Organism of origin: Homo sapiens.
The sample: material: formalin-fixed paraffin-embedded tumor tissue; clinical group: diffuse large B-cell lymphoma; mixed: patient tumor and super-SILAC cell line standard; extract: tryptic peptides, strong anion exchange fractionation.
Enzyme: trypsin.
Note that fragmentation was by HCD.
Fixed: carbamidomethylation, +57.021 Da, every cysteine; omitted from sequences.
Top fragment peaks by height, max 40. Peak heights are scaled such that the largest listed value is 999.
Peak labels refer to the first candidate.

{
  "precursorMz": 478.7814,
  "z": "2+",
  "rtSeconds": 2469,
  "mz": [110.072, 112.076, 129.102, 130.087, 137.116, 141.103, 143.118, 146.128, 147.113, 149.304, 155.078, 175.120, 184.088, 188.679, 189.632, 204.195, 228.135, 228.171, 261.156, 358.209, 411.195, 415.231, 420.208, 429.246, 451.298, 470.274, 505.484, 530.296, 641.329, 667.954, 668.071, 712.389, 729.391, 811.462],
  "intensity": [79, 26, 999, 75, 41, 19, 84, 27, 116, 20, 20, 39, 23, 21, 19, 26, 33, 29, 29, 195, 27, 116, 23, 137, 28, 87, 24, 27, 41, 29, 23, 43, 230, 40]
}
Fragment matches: y1 +K 147.11, y2 +N 261.16, y3 +P 358.21, y4 +A 429.25, y5 +T 530.30, y7 +AQ 729.39, b2 +VK 228.17, y1-H2O 129.10, y1-NH3 130.09, y6-NH3 641.33
Candidate peptides:
- VKAQTAPNK [0.99]
PTMs: none; Chemical formula: C41H73N13O13; Calculated mass: 955.5451 Da; Precursor error: +3.3 ppm; Source protein: Alanine--tRNA ligase, cytoplasmic (AARS1, P49588); Neutral mass: 955.548 Da; Order not fixed by the main ion series: V1-K2, A3-Q4